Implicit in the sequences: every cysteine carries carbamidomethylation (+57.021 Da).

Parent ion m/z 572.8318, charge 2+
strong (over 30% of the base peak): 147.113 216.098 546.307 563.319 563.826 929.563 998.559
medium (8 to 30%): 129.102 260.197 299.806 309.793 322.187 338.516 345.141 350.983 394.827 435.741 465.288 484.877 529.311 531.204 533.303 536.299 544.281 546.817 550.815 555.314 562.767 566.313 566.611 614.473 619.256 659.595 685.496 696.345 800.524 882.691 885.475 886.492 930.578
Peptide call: SQEDAKLLIK
Confidence in the match: 99%
Modifications: none; Cleavages seen: 7 of 9; Precursor neutral mass: 1143.649 Da; Residues the ladder does not order: K6-L8
Peaks accounted for:
147.11,y1 +K
260.20,y2 +I
685.50,y6
800.52,y7 +D
929.56,y8 +E
465.29,y8++
529.31,y9++ +Q
216.10,b2 +SQ
345.14,b3 +E
531.20,b5 +DA
885.48,b8 +KLL
998.56,b9 +I
129.10,y1-H2O
563.83,precursor-H2O++

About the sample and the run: Experimental condition: run type: standard. Tandem mass spectra were obtained by HCD. Material: synthetic peptides.